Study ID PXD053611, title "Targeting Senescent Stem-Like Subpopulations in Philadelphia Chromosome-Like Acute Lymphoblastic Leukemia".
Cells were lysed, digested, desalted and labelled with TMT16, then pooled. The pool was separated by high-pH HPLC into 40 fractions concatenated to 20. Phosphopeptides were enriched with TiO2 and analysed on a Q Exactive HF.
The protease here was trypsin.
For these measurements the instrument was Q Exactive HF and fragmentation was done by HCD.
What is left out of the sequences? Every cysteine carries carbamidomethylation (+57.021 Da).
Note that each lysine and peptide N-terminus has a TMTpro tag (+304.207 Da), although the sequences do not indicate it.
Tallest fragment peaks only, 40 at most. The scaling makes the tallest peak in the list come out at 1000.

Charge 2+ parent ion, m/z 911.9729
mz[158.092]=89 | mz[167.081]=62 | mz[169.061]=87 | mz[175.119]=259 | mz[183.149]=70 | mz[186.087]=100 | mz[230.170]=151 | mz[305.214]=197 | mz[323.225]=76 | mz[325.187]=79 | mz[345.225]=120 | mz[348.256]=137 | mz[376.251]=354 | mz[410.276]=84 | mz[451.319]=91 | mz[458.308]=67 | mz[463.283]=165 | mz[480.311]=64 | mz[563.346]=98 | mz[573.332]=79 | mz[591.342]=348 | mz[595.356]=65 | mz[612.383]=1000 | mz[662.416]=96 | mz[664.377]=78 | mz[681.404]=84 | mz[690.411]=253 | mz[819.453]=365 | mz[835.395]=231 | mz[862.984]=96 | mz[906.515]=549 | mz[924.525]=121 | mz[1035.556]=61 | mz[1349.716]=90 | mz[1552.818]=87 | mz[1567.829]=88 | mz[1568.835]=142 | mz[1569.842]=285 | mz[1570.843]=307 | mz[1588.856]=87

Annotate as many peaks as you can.
175.119: y1; 345.225: y3; 458.308: y4; 612.383: y6; 376.251: b1; 463.283: b2; 591.342: b3; 690.411: b4; 819.453: b5; 158.092: y1-NH3; 595.356: y6-NH3; 681.404: y7-H3PO4; 906.515: y9-H3PO4; 1035.556: y10-H3PO4; 1349.716: y13-H3PO4; 573.332: b3-H2O; 348.256: a1; 563.346: a3; 662.416: a4; 862.984: precursor-H3PO4²⁺; 325.187: internal PGLG; 305.214: tag ion

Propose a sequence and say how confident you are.
  ASQVEPQS[+79.9663]PGLGLR	very high, 99%

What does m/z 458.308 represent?
m/z 458.308 is y4: the last 4 residues (LGLR), charge 1+.

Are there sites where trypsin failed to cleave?
Zero missed sites.

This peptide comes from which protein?
Histone-lysine N-methyltransferase 2D (Kmt2d, Q6PDK2), residues 2292 to 2305.

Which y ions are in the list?
y1, y3, y4 and y6.